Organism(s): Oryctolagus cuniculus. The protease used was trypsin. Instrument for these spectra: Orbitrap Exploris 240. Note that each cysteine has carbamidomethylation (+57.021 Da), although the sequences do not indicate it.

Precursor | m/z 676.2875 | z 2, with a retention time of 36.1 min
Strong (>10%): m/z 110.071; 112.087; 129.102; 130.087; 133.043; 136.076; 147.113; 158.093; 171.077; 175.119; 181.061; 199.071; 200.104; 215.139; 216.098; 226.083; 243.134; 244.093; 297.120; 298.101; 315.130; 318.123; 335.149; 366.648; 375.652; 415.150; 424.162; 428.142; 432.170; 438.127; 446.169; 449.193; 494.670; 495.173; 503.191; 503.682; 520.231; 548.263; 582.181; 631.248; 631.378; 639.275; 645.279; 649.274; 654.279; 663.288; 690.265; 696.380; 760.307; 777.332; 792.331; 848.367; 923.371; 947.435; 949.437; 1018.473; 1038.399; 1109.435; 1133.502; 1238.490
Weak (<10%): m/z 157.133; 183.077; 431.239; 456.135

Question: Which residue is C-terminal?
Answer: R, arginine.

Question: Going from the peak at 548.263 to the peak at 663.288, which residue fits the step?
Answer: Subtraction gives 115.025, which matches the residue mass of aspartate (D) (115.027).

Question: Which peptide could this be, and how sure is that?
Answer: LEADMEDVCNR
How sure: very high, 98%

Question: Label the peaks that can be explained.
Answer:
a2: 215.139
y1: 175.119
y9: 1109.435
b2: 243.134
y7: 923.371
y4: 548.263
y5: 663.288
y6: 792.331
y8: 1038.399
y3: 449.193
y1-NH3: 158.093
y3-NH3: 432.170
R-NH3 immonium: 112.087
y5-H2O: 645.279
C(cam) immonium: 133.043

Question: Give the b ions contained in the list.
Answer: b2.

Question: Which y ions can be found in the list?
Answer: y1, y3, y4, y5, y6, y7, y8 and y9.